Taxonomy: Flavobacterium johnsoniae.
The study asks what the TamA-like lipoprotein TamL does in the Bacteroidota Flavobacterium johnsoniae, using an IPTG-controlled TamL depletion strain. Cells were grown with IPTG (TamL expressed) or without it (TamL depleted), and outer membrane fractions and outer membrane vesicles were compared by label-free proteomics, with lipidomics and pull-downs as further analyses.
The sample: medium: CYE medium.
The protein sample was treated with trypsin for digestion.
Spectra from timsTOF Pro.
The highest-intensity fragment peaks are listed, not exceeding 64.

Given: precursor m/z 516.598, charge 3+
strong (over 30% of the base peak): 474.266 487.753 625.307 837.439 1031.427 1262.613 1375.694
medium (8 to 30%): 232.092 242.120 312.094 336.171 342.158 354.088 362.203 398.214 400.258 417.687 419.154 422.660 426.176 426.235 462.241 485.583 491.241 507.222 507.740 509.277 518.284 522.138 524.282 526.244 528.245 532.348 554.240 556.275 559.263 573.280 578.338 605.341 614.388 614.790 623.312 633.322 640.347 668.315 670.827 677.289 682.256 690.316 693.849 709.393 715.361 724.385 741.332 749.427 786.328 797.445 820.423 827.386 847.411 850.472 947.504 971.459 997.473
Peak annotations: 1375.694 is y13, 1262.613 is y12, 487.753 is y9^2, 837.439 is y8, 509.277 is y5, 426.176 is internal-SNSH, 556.275 is b6-H2O, 709.393 is y7, 362.203 is y4, 715.361 is y14-NH3^2, 820.423 is y8-NH3
Leading candidate: TAISNSHQLSFSGAK
Reliability: very strong, 99%
Not ruled out: -
Mods: none
Intensity explained: 32%
Backbone bonds with an ion: 7 of 14
Precursor neutral mass: 1546.772 Da
Residues whose order the peaks leave open: T1-A2, S4-S6, L9-S10, S12-K15